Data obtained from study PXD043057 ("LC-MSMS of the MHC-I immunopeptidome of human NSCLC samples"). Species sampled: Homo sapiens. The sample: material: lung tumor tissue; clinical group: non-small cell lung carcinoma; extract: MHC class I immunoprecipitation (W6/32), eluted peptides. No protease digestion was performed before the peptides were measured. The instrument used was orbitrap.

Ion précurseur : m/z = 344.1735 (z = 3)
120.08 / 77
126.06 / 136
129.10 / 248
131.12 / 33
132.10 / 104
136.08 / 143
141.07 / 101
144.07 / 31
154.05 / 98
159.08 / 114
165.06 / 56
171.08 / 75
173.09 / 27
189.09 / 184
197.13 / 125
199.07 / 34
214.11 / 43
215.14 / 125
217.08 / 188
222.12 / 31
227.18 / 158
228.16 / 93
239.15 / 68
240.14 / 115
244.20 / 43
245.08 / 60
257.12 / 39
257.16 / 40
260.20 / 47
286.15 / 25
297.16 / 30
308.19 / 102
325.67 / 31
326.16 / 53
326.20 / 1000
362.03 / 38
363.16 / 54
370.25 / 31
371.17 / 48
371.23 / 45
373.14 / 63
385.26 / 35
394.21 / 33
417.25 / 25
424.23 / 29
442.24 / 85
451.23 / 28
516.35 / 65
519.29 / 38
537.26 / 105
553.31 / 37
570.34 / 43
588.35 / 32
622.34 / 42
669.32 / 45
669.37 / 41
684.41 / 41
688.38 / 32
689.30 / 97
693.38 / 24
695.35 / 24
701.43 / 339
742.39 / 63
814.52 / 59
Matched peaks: {"y6 2+": 394.21, "b4": 537.26, "b5 2+ +I": 325.67, "imm. Y": 136.08}
Rank 1: NEHRIAQY
Estimated confidence: tentative